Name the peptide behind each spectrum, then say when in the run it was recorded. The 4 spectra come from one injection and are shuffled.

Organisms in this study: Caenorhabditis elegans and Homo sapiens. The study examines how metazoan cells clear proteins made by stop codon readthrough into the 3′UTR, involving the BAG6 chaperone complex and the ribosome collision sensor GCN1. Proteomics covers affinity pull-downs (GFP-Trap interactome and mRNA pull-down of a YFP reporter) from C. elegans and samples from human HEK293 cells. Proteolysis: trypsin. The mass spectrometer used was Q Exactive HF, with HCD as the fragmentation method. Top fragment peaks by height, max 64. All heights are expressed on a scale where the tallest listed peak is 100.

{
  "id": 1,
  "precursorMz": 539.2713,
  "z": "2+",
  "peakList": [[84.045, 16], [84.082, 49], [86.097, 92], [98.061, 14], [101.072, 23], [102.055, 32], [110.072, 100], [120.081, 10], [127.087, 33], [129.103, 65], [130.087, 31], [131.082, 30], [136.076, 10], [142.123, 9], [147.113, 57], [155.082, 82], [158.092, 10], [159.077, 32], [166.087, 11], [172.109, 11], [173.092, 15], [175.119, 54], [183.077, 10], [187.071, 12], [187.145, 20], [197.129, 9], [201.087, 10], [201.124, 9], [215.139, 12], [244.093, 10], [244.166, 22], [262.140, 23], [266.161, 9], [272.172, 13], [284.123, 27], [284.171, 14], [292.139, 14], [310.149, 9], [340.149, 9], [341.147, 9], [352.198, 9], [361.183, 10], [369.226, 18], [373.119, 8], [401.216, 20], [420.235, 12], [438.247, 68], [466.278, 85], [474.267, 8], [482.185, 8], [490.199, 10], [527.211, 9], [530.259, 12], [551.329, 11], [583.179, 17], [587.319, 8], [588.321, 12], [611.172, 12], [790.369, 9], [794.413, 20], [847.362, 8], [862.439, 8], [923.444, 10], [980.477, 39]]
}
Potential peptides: {"PGEGGELPGHK": "99%"}
Ions assigned: 84.045 is Imm-E-H2O | 84.082 is Imm-K-NH3 | 86.097 is Imm-L/I | 102.055 is Imm-E | 110.072 is Imm-H | 127.087 is a(2) | 129.103 is y(1)-H2O | 130.087 is y(1)-NH3 | 147.113 is y(1) | 155.082 is b(2) | 159.077 is internal-GE-CO | 187.071 is internal-GE | 244.093 is internal-GEG | 266.161 is y(2)-H2O | 284.123 is b(3) | 284.171 is y(2) | 292.139 is internal-PGH | 341.147 is b(4) | 420.235 is y(4)-H2O | 438.247 is y(4) | 527.211 is b(6) | 530.259 is prec-H2O^2 | 551.329 is y(5) | 794.413 is y(8) | 923.444 is y(9) | 980.477 is y(10)
RT (min): 19.8

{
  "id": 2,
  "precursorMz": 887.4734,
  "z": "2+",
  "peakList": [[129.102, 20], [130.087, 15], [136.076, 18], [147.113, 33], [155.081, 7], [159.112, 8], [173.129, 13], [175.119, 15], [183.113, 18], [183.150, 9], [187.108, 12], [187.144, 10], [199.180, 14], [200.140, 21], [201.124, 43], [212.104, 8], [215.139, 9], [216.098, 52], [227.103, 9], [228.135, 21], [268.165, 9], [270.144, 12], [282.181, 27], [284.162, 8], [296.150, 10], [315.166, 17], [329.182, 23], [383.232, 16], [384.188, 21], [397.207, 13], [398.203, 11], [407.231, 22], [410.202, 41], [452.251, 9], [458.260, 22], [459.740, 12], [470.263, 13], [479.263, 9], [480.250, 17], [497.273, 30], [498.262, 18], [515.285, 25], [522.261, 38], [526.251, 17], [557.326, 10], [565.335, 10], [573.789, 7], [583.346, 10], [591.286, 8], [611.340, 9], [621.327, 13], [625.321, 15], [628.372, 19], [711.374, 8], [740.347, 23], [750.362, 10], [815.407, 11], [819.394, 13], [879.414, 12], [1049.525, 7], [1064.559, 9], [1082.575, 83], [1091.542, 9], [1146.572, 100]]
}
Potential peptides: {"LSVTNIPGIEEVN[Deamidated]M[Oxidation]IK": "99%"}
Ions assigned: 129.102 is y(1)-H2O | 130.087 is y(1)-NH3 | 147.113 is y(1) | 155.081 is internal-PG | 159.112 is internal-SV-CO | 173.129 is a(2) | 183.113 is b(2)-H2O | 187.108 is internal-SV | 200.140 is internal-NI-CO | 201.124 is b(2) | 216.098 is internal-TN | 228.135 is internal-NI | 268.165 is internal-IPG | 282.181 is b(3)-H2O | 315.166 is internal-VTN | 329.182 is internal-TNI | 383.232 is b(4)-H2O | 397.207 is internal-PGIE | 407.231 is y(3) | 458.260 is y(4)-CH4SO | 497.273 is b(5)-H2O | 498.262 is b(5)-NH3 | 515.285 is b(5) | 522.261 is y(4) | 526.251 is internal-PGIEE | 557.326 is y(5)-CH4SO | 573.789 is y(10)^2 | 611.340 is b(6)-NH3 | 621.327 is y(5) | 625.321 is internal-PGIEEV | 628.372 is b(6) | 750.362 is y(6) | 879.414 is y(7) | 1049.525 is y(9) | 1082.575 is y(10)-CH4SO | 1146.572 is y(10)
RT (min): 136.8

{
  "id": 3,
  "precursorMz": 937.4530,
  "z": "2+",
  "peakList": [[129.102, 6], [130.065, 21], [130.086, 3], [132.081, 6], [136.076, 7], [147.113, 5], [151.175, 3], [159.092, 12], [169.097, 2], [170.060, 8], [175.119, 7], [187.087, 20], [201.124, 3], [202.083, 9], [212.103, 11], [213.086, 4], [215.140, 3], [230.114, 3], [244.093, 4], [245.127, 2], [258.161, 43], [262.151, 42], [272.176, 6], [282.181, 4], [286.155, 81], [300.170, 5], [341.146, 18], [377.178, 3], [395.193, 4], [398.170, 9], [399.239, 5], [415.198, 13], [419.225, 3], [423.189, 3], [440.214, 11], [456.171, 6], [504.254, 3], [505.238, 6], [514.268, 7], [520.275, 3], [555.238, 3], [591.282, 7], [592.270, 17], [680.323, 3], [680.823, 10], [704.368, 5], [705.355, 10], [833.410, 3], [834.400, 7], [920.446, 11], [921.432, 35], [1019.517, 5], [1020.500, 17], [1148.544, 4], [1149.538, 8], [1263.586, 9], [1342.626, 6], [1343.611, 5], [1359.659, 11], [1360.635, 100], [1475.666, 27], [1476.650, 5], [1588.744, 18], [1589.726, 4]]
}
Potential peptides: {"VWLDPNEVSEISGAN[Deamidated]SR": "98%"}
Ions assigned: 159.092 is Imm-W | 175.119 is y(1) | 201.124 is internal-IS | 212.103 is internal-PN | 213.086 is internal-DP | 244.093 is internal-NE | 245.127 is y(2)-NH3 | 258.161 is a(2) | 262.151 is y(2) | 272.176 is internal-WL-CO | 286.155 is b(2) | 300.170 is internal-WL | 341.146 is internal-PNE | 377.178 is y(3) | 399.239 is b(3) | 415.198 is internal-WLD | 440.214 is internal-LDPN | 456.171 is internal-DPNE | 505.238 is y(5) | 514.268 is b(4) | 592.270 is y(6) | 680.823 is y(13)^2 | 705.355 is y(7) | 834.400 is y(8) | 921.432 is y(9) | 1020.500 is y(10) | 1149.538 is y(11) | 1263.586 is y(12) | 1342.626 is y(13)-H2O | 1343.611 is y(13)-NH3 | 1360.635 is y(13) | 1475.666 is y(14) | 1588.744 is y(15)
RT (min): 131.1

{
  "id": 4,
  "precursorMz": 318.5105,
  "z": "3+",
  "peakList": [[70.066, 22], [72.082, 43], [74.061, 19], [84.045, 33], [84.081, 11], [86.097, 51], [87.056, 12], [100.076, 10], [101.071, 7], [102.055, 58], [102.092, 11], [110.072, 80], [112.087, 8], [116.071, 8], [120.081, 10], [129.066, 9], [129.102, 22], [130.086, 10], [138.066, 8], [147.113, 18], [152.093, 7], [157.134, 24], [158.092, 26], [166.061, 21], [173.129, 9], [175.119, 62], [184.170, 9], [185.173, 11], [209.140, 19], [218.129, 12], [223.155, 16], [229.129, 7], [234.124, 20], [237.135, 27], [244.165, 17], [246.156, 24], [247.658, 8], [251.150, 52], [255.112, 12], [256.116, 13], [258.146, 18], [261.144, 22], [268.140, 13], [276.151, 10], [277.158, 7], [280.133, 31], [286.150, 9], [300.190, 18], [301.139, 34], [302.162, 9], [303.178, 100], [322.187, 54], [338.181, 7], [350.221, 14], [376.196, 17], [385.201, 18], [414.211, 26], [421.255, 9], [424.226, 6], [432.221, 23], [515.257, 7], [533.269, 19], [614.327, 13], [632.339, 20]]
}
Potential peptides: {"ALHVTEGAR": "99%"}
Ions assigned: 72.082 is Imm-V | 74.061 is Imm-T | 84.045 is Imm-E-H2O | 86.097 is Imm-L/I | 101.071 is internal-GA-CO | 102.055 is Imm-E | 110.072 is Imm-H | 112.087 is Imm-R-NH3 | 129.066 is internal-GA | 152.093 is y(3)^2 | 157.134 is a(2) | 158.092 is y(1)-NH3 | 175.119 is y(1) | 209.140 is internal-HV-CO | 223.155 is internal-LH-CO | 229.129 is y(2)-NH3 | 237.135 is internal-HV | 246.156 is y(2) | 251.150 is internal-LH | 286.150 is y(3)-NH3 | 303.178 is y(3) | 322.187 is b(3) | 338.181 is internal-HVT | 350.221 is internal-LHV | 376.196 is y(7)-H2O^2 | 385.201 is y(7)^2 | 414.211 is y(4)-H2O | 421.255 is b(4) | 432.221 is y(4) | 515.257 is y(5)-H2O | 533.269 is y(5) | 614.327 is y(6)-H2O | 632.339 is y(6)
RT (min): 20.1